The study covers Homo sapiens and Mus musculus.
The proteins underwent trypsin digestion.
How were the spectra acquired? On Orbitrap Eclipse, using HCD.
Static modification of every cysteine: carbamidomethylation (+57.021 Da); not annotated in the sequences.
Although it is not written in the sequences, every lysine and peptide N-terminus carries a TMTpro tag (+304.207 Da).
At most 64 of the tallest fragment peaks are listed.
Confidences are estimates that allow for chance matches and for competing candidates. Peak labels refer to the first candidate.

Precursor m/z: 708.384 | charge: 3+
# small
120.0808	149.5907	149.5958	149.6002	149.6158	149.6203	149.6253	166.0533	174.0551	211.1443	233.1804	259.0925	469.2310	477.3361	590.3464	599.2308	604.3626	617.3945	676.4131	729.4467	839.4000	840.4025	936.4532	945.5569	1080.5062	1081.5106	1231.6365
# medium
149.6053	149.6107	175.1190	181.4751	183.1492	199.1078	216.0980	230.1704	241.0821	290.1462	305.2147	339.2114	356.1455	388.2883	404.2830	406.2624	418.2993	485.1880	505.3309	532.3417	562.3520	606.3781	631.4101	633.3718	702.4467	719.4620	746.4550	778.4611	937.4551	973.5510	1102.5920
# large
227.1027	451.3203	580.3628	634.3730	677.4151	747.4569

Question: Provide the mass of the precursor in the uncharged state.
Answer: 2122.130 Da, found by subtracting 1.00728 from the m/z and multiplying the difference by 3.

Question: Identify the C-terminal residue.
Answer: Lysine (K).

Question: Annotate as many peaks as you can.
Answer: y_1 +K at 451.3203; y_2 +E at 580.3628; y_3 +P at 677.4151; y_3^2 at 339.2114; y_4 +T at 778.4611; b_1 +T at 406.2624; b_2 +V at 505.3309; b_3 +E at 634.3730; b_4 +L at 747.4569; b_6 +PE at 973.5510; b_7 +E at 1102.5920; b_8 +E at 1231.6365; y_2-H2O at 562.3520; b_4-H2O at 729.4467; a_2 at 477.3361; a_3 at 606.3781; a_4 at 719.4620; a_6 at 945.5569; internal LP-CO at 183.1492; internal TP at 199.1078; internal LP at 211.1443; internal NT at 216.0980; internal PE at 227.1027; internal EE-H2O at 241.0821; internal EE at 259.0925; internal PEE at 356.1455; internal ELPE at 469.2310; internal PEEE at 485.1880; internal PEEEN at 599.2308; cleaved tag at 305.2147

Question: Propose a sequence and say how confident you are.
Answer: {"TVELPEEENTPEK": "99%"}

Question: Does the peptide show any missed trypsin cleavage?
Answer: Missed sites: 0.

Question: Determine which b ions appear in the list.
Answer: b1, b2, b3, b4, b6, b7 and b8.